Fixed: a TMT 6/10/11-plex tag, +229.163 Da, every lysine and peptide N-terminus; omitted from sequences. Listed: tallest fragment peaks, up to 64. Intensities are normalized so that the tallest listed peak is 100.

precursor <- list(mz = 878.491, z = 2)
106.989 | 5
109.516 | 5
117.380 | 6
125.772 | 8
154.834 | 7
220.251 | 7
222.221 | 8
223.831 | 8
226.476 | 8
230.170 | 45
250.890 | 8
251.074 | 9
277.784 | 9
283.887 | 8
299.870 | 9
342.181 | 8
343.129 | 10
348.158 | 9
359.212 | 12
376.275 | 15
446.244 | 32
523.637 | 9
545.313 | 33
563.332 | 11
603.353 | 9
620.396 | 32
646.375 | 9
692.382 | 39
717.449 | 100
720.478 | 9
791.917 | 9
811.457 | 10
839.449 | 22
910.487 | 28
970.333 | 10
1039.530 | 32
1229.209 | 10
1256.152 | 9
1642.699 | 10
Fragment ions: 376.28 [y1]; 620.40 [y3]; 717.45 [y4]; 359.21 [b1]; 446.24 [b2]; 545.31 [b3]; 692.38 [b4]; 839.45 [b5]; 910.49 [b6]; 1039.53 [b7]; 811.46 [a5]; 342.18 [internal PPF]; 348.16 [internal FAE]; 230.17 [cleaved tag]
First choice: ESVFFAEPPFK
Estimated probability: 99%
PTMs: only the fixed ones
Bond coverage: 9 of 10
Protein match: Retinoic acid induced 14 (RAI14, A0A8C0LXK3)
Protein positions: 347-357
Measured neutral mass: 1754.967 Da
Order not fixed by the main ion series: P9-F10

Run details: The sample was obtained from Canis lupus familiaris. Sample conditions: strain: MDCK-II. The sample was digested using trypsin. Spectrometer: Orbitrap Fusion Lumos.